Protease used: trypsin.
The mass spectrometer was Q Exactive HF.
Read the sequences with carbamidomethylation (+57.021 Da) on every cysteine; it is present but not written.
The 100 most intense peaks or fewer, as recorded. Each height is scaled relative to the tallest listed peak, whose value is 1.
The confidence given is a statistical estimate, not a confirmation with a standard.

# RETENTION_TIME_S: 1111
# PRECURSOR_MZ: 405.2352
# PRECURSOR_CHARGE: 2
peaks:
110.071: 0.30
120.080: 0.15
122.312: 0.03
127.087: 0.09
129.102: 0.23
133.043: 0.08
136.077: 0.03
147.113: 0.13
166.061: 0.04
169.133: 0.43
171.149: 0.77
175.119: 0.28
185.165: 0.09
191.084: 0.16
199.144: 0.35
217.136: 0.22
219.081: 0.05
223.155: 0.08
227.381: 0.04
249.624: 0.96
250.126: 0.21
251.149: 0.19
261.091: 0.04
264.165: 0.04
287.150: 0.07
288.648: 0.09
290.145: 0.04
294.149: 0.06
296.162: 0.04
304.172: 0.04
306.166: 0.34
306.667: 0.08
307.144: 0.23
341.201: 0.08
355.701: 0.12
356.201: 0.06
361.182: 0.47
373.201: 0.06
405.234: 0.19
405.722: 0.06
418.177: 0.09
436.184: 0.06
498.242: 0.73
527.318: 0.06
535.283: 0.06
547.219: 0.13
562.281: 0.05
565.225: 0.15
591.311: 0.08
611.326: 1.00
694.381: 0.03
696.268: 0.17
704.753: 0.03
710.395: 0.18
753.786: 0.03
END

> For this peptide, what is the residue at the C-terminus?
Arginine, i.e. R.

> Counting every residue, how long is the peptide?
Peptide length = 7 residues.

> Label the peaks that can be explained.
y5 at 611.33, y4^2 at 249.62, a2 at 171.15, y4 at 498.24, y3 at 361.18, b2 at 199.14, y5^2 at 306.17, imm(H) at 110.07, y1 at 175.12, y4^2+i at 250.13, LH internal at 251.15, prec^2 at 405.23, y6 at 710.40, y6^2 at 355.70, y5^2+i at 306.67, LH-28 internal at 223.16, y6^2+i at 356.20

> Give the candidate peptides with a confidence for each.
VVLHGER
Conf.: 95%

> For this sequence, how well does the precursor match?
From the calculated m/z, 405.2350, an error of +0.4 ppm follows.